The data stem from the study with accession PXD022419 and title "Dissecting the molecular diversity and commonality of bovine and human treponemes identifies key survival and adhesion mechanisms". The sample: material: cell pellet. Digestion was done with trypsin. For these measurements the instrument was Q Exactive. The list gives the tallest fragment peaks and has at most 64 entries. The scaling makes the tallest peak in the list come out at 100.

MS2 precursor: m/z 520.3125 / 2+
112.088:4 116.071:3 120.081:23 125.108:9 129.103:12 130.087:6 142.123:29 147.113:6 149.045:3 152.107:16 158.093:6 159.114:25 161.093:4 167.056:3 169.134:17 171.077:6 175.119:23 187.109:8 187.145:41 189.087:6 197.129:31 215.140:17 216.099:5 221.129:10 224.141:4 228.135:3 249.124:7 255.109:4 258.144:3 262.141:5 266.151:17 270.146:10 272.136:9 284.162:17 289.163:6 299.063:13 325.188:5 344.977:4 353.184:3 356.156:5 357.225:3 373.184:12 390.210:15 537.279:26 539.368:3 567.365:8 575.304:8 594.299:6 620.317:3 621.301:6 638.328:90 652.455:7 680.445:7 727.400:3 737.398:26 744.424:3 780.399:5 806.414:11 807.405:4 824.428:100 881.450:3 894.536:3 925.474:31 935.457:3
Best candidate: VPVQVLEQK - 90%
Modifications: none; Formula: C47H82N12O14; Precursor error: +3.0 ppm; Share of listed intensity explained: 10%; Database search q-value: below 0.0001; From protein: Trigger factor (tig, A0AAE6M8H5); Measured neutral mass: 1038.610 Da; Order taken from the database: V1-P2, Q4-Q8
Fragment ions:
m/z 197.129: b2
m/z 169.134: a2
m/z 129.103: y1-H2O
m/z 130.087: y1-NH3
m/z 147.113: y1
m/z 744.424: y6
m/z 258.144: y2-NH3
m/z 727.400: y6-NH3
Apparently also in the isolation window: SRIPIIVDK, 2+, precursor 520.83. Ions: y2 262.141, b3 357.225, b5 567.365, b6 680.445, b8 894.536